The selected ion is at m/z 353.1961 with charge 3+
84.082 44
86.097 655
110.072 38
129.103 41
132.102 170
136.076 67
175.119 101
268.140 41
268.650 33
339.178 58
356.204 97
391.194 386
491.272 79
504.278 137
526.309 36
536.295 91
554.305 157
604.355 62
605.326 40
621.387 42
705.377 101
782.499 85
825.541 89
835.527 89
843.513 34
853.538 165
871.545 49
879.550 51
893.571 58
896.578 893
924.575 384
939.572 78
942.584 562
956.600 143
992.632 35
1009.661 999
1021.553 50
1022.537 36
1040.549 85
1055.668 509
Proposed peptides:
- QRAPTISER - 99%
Formula: C43H76N16O15; Share of listed intensity explained: 27%; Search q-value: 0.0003; Protein match: Serine/threonine-protein kinase OSR1 (OXSR1, O95747); Location: 306-314; Measured neutral mass: 1056.566 Da; Stretches of unproven order: Q1-A3, S7-E8
Matched peaks:
imm L/I: 86.097
y(1): 175.119
b(2)-NH3: 268.140
b(5)-H2O 2+: 268.650
b(3)-NH3: 339.178
b(3): 356.204
y(3): 391.194
y(4): 504.278
a(5): 526.309
b(5)-H2O: 536.295
b(5): 554.305
y(5): 605.326

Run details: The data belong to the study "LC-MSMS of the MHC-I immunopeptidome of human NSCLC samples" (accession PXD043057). Sampled organism(s): Homo sapiens. The peptides went into the measurement without being digested by a protease. The mass spectrometer was orbitrap.